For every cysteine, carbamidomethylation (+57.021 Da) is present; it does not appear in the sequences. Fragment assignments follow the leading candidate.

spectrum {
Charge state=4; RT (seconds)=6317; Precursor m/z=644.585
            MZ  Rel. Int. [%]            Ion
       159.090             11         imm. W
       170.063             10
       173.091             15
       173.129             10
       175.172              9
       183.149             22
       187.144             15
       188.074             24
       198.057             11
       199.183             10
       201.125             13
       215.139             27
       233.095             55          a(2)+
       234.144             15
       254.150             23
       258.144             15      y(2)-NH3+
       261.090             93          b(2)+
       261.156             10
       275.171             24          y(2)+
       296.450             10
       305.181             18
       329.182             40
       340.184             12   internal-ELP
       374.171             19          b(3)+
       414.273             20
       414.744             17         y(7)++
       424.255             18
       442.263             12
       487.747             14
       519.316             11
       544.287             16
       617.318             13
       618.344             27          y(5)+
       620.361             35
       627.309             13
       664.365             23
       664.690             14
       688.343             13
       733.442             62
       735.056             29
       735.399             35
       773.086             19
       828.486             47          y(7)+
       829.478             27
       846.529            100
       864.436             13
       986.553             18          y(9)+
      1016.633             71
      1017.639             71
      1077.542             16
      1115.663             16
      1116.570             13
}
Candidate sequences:
1. MELPDYRQWKIEGTPLETIQK (good)
Elemental formula: C116H183N29O35S; Bond coverage: 6 of 20; Protein match: NADH dehydrogenase [ubiquinone] 1 beta subcomplex subunit 3 (NDUFB3, O43676); Species: Homo sapiens
Probably co-isolated: ATVGILITTIASK, 2+, precursor 644.40. Ions: 173.091 [b(2)+]; 234.144 [y(2)+]; 305.181 [y(3)+]; 329.182 [b(4)+]; 442.263 [b(5)+]; 519.316 [y(5)+]; 620.361 [y(6)+]; 733.442 [y(7)+]; 846.529 [y(8)+]; 1016.633 [y(10)+]

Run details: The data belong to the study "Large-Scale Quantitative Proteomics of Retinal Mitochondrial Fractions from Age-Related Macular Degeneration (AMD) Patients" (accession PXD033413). The biological source of the sample is Homo sapiens. Sample conditions: material: retinal pigment epithelium, organelle-enriched fraction; clinical group: no AMD (Minnesota Grading System stage 1). The peptides come from proteins digested with trypsin. The peptides were measured on Orbitrap Fusion Lumos.